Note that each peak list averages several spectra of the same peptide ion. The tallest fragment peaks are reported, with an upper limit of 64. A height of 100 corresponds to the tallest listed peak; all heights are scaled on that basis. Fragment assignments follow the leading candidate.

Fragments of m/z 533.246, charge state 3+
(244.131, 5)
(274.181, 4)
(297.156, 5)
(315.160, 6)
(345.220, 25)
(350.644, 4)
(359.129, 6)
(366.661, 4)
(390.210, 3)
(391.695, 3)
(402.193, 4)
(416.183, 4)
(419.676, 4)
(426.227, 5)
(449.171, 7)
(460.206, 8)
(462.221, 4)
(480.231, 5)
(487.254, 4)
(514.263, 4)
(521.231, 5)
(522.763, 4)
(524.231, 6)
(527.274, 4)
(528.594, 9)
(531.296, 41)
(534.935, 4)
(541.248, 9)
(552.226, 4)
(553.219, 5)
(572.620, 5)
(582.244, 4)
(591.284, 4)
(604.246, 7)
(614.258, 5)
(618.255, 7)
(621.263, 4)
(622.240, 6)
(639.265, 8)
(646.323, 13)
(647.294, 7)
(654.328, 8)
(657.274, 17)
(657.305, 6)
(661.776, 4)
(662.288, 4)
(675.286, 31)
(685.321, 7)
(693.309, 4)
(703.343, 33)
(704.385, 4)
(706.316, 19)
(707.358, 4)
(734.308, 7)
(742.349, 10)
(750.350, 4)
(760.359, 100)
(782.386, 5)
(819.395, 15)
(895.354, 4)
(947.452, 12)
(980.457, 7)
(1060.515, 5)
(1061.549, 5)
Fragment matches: 274.181: y2 | 297.156: b3-H2O | 315.160: b3 | 345.220: y3 | 359.129: internal GDW | 402.193: internal KGES | 419.676: b8 2+ | 462.221: y8 2+ | 514.263: y4-NH3 | 531.296: y4 | 618.255: b6 | 646.323: y5 | 647.294: a7 | 657.274: b7-H2O | 661.776: y13-H2O 2+ | 662.288: y13-NH3 2+ | 675.286: b7 | 685.321: y6-H2O | 703.343: y6 | 742.349: y7-H2O | 760.359: y7 | 895.354: b9 | 980.457: y9
Match: EKGESSGYGGDWAVR
ID confidence: very strong, 99%
Modified residues: none
Explained intensity: 58%
Stretches of unproven order: E1-G3, E4-S6, V14-R15

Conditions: This sample is of Zea mays origin. Fragmentation: CID.